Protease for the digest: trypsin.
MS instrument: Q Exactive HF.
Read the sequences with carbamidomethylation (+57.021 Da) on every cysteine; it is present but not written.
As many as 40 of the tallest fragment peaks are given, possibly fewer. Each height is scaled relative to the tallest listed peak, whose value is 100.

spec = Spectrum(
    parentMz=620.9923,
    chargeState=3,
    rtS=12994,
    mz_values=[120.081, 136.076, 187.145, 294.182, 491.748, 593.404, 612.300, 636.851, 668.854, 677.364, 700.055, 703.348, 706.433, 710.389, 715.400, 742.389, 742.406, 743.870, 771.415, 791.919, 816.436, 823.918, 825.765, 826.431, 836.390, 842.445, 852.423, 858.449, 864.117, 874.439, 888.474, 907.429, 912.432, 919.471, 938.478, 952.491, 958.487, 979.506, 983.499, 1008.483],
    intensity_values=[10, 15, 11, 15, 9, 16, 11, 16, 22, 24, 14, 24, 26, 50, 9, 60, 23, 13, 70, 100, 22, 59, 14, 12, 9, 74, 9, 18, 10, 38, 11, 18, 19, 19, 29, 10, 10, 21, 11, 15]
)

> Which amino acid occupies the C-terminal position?
Lysine, K.

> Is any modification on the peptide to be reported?
Yes. Modification entry: oxidation on M11.

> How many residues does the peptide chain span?
15 residues long.

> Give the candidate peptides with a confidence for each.
ITYFLDRPDVM[+15.9949]SLFK
Conf.: 0.99
Other contenders: none close

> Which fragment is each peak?
791.919 = y13-64^2 | 842.445 = y14-64^2 | 742.389 = y12^2 | 823.918 = y13^2 | 710.389 = y12-64^2 | 874.439 = y14^2 | 668.854 = y11^2 | 636.851 = y11-64^2 | 136.076 = Y immonium | 294.182 = y2 | 612.300 = y10^2 | 187.145 = a2 | 952.491 = y8 | 120.081 = F immonium